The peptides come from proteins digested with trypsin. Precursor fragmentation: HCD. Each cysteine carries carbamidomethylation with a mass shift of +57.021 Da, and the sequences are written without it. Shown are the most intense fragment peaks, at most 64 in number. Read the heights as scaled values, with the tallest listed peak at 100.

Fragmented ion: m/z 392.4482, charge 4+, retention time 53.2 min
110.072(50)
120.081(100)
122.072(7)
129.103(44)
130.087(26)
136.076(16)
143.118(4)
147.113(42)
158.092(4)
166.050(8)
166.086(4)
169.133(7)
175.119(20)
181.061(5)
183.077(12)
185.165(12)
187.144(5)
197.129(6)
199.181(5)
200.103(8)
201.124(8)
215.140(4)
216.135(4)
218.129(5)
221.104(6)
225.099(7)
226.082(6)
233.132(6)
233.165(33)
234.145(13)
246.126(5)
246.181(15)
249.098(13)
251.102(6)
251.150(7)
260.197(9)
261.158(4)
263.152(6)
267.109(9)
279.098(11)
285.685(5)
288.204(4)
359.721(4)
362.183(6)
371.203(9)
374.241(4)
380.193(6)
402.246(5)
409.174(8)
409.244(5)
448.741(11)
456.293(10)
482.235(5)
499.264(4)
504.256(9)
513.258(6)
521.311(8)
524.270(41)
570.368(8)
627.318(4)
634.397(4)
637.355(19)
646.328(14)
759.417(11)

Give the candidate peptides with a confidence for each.
AQNDIEHLFQHSK (almost certain, 99%)

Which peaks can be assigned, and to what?
* 110.072 = imm. H
* 120.081 = imm. F
* 129.103 = y1-18
* 130.087 = y1-17
* 147.113 = y1
* 183.077 = b2-17
* 200.103 = b2
* 216.135 = y2-18
* 225.099 = internal-HS
* 233.165 = internal-LF-28
* 234.145 = y2
* 249.098 = internal-EH-18
* 251.150 = internal-HL
* 261.158 = internal-LF
* 267.109 = internal-EH
* 362.183 = internal-IEH-18
* 371.203 = y3
* 380.193 = internal-IEH
* 448.741 = y7^2+
* 482.235 = y4-17
* 499.264 = y4
* 504.256 = y8-18^2+
* 513.258 = y8^2+
* 627.318 = y10^2+
* 646.328 = y5
* 759.417 = y6

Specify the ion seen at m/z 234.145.
The ion y2 accounts for m/z 234.145: the last 2 residues (SK), charge 1+.

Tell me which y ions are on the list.
y1, y2, y3, y4, y5, y6, y7, y8 and y10.